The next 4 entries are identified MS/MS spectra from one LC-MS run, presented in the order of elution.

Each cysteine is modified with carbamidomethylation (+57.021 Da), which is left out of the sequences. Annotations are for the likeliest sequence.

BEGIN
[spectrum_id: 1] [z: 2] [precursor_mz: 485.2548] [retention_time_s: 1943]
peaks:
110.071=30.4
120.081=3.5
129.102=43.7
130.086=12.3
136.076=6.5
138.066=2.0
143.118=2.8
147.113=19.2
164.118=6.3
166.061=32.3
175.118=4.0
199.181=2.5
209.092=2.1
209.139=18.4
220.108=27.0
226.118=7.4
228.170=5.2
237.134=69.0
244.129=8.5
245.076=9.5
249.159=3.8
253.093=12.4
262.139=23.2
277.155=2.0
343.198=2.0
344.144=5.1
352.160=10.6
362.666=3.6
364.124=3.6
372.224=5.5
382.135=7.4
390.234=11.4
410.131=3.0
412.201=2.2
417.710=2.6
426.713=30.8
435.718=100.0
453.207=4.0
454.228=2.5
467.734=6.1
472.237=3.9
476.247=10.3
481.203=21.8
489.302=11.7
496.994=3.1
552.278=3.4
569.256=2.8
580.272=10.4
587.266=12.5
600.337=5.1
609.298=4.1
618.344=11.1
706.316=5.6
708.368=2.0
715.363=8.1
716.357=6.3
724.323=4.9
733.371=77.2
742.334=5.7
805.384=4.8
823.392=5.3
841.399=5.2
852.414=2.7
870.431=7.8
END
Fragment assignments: [(147.113, "y1"), (262.139, "y2"), (390.234, "y3"), (489.302, "y4"), (618.344, "y5"), (733.371, "y6"), (870.431, "y7"), (435.718, "y7^2"), (237.134, "b2"), (352.160, "b3"), (481.203, "b4"), (580.272, "b5"), (708.368, "b6"), (823.392, "b7"), (412.201, "b7^2"), (129.102, "y1-18"), (130.086, "y1-17"), (244.129, "y2-18"), (372.224, "y3-18"), (600.337, "y5-18"), (715.363, "y6-18"), (852.414, "y7-18"), (426.713, "y7-18^2"), (805.384, "b7-18"), (209.139, "a2"), (453.207, "a4"), (552.278, "a5"), (476.247, "p-18^2"), (228.170, "VK internal"), (245.076, "DE internal"), (253.093, "HD internal"), (343.198, "VKD internal"), (344.144, "DEV internal"), (364.124, "HDE-18 internal"), (382.135, "HDE internal"), (472.237, "DEVK internal"), (110.071, "immonium H")]
Match: VHDEVKDK
Reliability: almost certain

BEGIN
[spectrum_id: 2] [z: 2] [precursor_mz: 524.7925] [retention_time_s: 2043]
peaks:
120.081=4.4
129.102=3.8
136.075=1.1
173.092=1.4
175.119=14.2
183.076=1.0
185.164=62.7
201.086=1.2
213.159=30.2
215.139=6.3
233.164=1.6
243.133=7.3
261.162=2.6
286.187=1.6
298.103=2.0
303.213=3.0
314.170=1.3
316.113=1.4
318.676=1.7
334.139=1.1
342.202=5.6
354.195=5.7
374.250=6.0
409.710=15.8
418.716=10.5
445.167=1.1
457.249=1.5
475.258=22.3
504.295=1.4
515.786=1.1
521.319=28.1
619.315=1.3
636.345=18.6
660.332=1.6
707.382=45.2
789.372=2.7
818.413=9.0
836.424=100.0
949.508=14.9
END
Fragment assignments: [(175.119, "y1"), (303.213, "y2"), (374.250, "y3"), (521.319, "y4"), (261.162, "y4^2"), (636.345, "y5"), (318.676, "y5^2"), (707.382, "y6"), (354.195, "y6^2"), (836.424, "y7"), (418.716, "y7^2"), (949.508, "y8"), (475.258, "y8^2"), (213.159, "b2"), (342.202, "b3"), (286.187, "y2-17"), (504.295, "y4-17"), (619.315, "y5-17"), (818.413, "y7-18"), (409.710, "y7-18^2"), (185.164, "a2"), (515.786, "p-18^2"), (173.092, "EA-28 internal"), (183.076, "EA-18 internal"), (201.086, "EA internal"), (215.139, "LE-28 internal"), (243.133, "LE internal"), (298.103, "EAD-18 internal"), (314.170, "LEA internal"), (316.113, "EAD internal"), (334.139, "ADF internal"), (120.081, "immonium F")]
Match: VLEADFAKR
Reliability: almost certain

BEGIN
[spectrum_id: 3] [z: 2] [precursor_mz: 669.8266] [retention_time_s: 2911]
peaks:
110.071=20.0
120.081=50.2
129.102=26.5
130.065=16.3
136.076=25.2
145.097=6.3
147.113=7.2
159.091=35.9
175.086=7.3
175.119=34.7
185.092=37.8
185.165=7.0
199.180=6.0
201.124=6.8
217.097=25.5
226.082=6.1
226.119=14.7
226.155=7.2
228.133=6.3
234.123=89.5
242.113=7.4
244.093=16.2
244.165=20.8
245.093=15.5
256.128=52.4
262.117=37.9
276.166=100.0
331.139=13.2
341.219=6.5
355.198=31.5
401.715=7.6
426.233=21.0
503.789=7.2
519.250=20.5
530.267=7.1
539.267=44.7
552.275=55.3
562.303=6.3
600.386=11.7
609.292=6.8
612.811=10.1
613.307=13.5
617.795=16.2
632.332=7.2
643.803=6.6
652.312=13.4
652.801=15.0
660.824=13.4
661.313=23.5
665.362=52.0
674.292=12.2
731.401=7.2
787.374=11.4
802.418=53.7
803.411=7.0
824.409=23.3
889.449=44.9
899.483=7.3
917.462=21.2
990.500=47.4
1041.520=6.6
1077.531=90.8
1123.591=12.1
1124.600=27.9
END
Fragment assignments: [(175.119, "y1"), (276.166, "y2"), (552.275, "y4"), (665.362, "y5"), (802.418, "y6"), (401.715, "y6^2"), (889.449, "y7"), (990.500, "y8"), (1077.531, "y9"), (539.267, "y9^2"), (612.811, "y10^2"), (262.117, "b2"), (674.292, "b6"), (787.374, "b7"), (530.267, "y9-18^2"), (245.093, "b2-17"), (331.139, "b3-18"), (234.123, "a2"), (660.824, "p-18^2"), (661.313, "p-17^2"), (110.071, "immonium H"), (120.081, "immonium F"), (613.307, "y10^2 iso1")]
Match: NFSTSHIFETR
Reliability: almost certain

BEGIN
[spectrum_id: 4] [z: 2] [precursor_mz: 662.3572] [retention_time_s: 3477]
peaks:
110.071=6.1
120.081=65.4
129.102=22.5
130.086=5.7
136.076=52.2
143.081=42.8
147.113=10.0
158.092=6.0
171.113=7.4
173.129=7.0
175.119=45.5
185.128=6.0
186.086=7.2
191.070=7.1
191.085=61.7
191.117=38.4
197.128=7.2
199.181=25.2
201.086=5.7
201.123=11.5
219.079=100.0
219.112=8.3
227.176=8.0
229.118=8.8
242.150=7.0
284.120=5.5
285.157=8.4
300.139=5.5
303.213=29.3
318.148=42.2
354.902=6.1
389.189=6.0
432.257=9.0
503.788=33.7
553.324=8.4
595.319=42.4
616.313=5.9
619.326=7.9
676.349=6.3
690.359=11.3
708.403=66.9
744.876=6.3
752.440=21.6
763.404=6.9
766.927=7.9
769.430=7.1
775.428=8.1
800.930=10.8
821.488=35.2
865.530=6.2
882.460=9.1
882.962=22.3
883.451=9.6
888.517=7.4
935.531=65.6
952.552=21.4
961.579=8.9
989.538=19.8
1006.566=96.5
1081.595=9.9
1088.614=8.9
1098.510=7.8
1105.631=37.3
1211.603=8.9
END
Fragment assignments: [(175.119, "y1"), (303.213, "y2"), (432.257, "y3"), (595.319, "y4"), (708.403, "y5"), (821.488, "y6"), (935.531, "y7"), (1006.566, "y8"), (503.788, "y8^2"), (1105.631, "y9"), (553.324, "y9^2"), (219.079, "b2"), (318.148, "b3"), (389.189, "b4"), (616.313, "b6"), (158.092, "y1-17"), (989.538, "y8-17"), (1088.614, "y9-17"), (300.139, "b3-18"), (191.085, "a2"), (171.113, "VA internal"), (186.086, "AN internal"), (199.181, "LL-28 internal"), (227.176, "LL internal"), (285.157, "VAN internal"), (136.076, "immonium Y")]
Match: SMVANLLYEKR
Reliability: almost certain

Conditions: The biological source of the sample is Homo sapiens. The spectra were recorded with HCD fragmentation.